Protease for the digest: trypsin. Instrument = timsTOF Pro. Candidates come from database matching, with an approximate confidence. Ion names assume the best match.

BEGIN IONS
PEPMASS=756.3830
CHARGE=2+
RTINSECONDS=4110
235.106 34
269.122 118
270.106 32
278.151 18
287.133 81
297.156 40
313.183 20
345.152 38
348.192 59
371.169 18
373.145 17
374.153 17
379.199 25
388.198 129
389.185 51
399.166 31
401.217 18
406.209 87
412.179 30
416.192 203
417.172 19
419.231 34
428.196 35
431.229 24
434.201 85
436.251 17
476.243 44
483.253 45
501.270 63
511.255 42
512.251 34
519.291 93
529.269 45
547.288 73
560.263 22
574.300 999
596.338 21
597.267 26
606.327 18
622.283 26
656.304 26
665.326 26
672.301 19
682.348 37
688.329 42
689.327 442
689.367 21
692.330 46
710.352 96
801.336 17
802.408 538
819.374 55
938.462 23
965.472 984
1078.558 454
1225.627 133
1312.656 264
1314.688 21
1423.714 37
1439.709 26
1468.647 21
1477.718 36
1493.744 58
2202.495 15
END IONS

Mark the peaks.
278.151 (y2 +MK); 406.209 (y3 +Q); 574.300 (y5 +PA); 689.327 (y6 +D); 802.408 (y7 +I); 965.472 (y8 +Y); 1078.558 (y9 +I); 1225.627 (y10 +F); 1312.656 (y11 +S); 287.133 (b3 +AQS); 434.201 (b4 +F); 547.288 (b5 +I); 710.352 (b6 +Y); 938.462 (b8 +ID); 388.198 (y3-18); 389.185 (y3-17); 672.301 (y6-17); 269.122 (b3-18); 270.106 (b3-17); 416.192 (b4-18); 417.172 (b4-17); 529.269 (b5-18); 692.330 (b6-18); 519.291 (a5); 235.106 (int. SF); 297.156 (int. PAQ); 348.192 (int. SFI); 412.179 (int. DPAQ); 428.196 (int. PAQM); 511.255 (int. SFIY)

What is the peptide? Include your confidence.
AQSFIYIDPAQMK, 99%

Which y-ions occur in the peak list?
y2, y3, y5, y6, y7, y8, y9, y10 and y11.

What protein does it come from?
Alpha-2-macroglobulin-like (A0A8C7TLC0, Oncorhynchus mykiss), residues 946 to 958; the same sequence is also encoded elsewhere (other genes: 5).